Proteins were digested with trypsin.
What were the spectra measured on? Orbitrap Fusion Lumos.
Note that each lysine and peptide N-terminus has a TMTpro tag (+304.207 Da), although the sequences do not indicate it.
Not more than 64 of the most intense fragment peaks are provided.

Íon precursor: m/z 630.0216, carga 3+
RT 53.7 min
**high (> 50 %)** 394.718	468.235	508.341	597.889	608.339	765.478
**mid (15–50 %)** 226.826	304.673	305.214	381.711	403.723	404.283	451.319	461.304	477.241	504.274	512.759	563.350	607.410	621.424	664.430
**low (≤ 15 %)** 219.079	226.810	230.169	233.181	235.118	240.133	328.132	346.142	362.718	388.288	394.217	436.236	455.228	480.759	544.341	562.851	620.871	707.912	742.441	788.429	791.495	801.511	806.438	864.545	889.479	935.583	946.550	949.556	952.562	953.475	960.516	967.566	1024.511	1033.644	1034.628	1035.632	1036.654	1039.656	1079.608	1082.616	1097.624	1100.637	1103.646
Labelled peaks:
ion	m/z
y1 +K	451.319
y2 +G	508.341
y3 +V	607.410
y4 +G	664.430
y5 +T	765.478
y6 +V	864.545
y7 +A	935.583
y8 +M[Oxidation]	1082.616
b1 +V	404.283
b2 +G	461.304
b3 +M[Oxidation]	608.339
b5 +PT	806.438
b6 +M[Oxidation]	953.475
b7 +A	1024.511
b3-64	544.341
b5-64	742.441
b5-18	788.429
b6-64	889.479
b7-64	960.516
internal M[Oxidation]PT-18	328.132
internal M[Oxidation]PT	346.142
whole tag	305.214
Assignment: VGM[Oxidation]PTM[Oxidation]AVTGVGK
Confidence: high
PTMs: oxidation on M3 and oxidation on M6; Monoisotopic mass: 1887.0455 Da; Bond coverage: 11 of 12; Observed mass: 1887.043 Da; Residues the ladder does not order: P4-T5